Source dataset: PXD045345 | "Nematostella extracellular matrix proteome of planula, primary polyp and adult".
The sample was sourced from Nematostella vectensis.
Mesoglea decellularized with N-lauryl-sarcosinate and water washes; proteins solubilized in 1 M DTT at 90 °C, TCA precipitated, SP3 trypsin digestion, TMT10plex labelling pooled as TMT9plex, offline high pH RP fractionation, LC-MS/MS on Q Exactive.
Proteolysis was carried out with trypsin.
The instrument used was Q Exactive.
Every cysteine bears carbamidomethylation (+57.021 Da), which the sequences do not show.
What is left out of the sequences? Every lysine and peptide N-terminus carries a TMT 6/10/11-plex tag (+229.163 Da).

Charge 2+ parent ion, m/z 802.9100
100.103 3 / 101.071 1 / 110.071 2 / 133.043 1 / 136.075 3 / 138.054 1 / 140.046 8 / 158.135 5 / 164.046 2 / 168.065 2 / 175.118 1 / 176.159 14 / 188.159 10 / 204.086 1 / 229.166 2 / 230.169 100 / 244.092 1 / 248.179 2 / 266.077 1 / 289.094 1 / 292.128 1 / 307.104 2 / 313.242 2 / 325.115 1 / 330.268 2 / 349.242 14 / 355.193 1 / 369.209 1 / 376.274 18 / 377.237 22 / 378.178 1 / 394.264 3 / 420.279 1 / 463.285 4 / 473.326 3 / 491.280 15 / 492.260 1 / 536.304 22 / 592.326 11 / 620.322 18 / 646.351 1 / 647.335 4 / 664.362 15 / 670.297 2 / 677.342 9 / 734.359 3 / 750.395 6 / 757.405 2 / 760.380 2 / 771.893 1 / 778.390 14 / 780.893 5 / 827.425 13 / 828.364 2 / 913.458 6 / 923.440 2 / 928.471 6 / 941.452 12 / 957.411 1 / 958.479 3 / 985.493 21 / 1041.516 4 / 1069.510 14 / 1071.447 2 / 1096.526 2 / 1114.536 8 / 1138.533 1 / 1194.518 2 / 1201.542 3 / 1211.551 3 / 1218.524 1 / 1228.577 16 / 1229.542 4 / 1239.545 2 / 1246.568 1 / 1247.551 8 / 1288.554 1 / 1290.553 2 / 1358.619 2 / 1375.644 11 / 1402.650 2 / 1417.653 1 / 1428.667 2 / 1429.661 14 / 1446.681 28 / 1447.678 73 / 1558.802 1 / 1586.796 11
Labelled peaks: [(376.274, "y1 +K"), (536.304, "y2 +C"), (664.362, "y3 +Q"), (827.425, "y4 +Y"), (928.471, "y5 +T"), (985.493, "y6 +G"), (1114.536, "y7 +E"), (1228.577, "y8 +N"), (377.237, "b1 +F"), (491.280, "b2 +N"), (620.322, "b3 +E"), (677.342, "b4 +G"), (778.390, "b5 +T"), (941.452, "b6 +Y"), (1069.510, "b7 +Q"), (1229.542, "b8 +C"), (646.351, "y3-H2O"), (647.335, "y3-NH3"), (1096.526, "y7-H2O"), (760.380, "b5-H2O"), (923.440, "b6-H2O"), (349.242, "a1"), (463.285, "a2"), (592.326, "a3"), (750.395, "a5"), (913.458, "a6"), (1041.516, "a7"), (1201.542, "a8"), (244.092, "internal-NE"), (289.094, "internal-QC"), (292.128, "internal-YQ"), (101.071, "immonium Q"), (133.043, "immonium C(cam)"), (136.075, "immonium Y"), (230.169, "tag ion")]
Top candidate: FNEGTYQCK (prob. 0.99)
Calculated monoisotopic mass: 1603.8070 Da; Precursor mass error: -1.0 ppm; Matched intensity: 60%; Bond coverage: 8 of 8